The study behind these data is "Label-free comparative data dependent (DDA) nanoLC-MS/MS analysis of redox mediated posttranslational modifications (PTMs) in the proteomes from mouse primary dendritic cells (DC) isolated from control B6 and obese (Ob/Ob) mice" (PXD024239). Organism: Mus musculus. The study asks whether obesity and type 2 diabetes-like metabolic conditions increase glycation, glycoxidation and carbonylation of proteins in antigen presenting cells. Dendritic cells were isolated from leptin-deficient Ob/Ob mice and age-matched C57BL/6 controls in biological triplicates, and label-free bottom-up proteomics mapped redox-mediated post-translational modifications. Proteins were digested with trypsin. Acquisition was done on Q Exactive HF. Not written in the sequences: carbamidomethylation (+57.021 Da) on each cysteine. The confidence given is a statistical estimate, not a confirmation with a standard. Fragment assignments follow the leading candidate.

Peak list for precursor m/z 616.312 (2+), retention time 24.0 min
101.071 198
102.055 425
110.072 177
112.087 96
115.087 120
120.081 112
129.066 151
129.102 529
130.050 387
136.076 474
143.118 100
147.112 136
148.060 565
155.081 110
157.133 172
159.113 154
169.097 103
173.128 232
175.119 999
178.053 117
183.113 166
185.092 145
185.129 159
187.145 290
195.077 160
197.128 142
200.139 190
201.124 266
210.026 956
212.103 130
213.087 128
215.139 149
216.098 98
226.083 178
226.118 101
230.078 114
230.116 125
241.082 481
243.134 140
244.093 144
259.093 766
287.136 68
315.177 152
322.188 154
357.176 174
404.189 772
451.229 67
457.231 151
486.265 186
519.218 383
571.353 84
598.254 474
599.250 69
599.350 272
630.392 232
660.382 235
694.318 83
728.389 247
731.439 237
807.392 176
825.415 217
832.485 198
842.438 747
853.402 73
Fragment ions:
148.060	y1
200.139	b2
486.265	b5
599.350	b6
728.389	b7
842.438	b8
130.050	y1-H2O
259.093	y2-H2O
183.113	b2-NH3
825.415	b8-NH3
571.353	a6
287.136	internal-GTQ
357.176	internal-IEN
101.071	immonium Q
102.055	immonium E
Sequence: KAGTQIENIEE, very high
Calculated monoisotopic mass: 1230.6092 Da | Share of listed intensity explained: 30% | Backbone bonds with an ion: 6 of 10 | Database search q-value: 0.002 | Order taken from the database: K1-A2, G3-Q5, I9-E10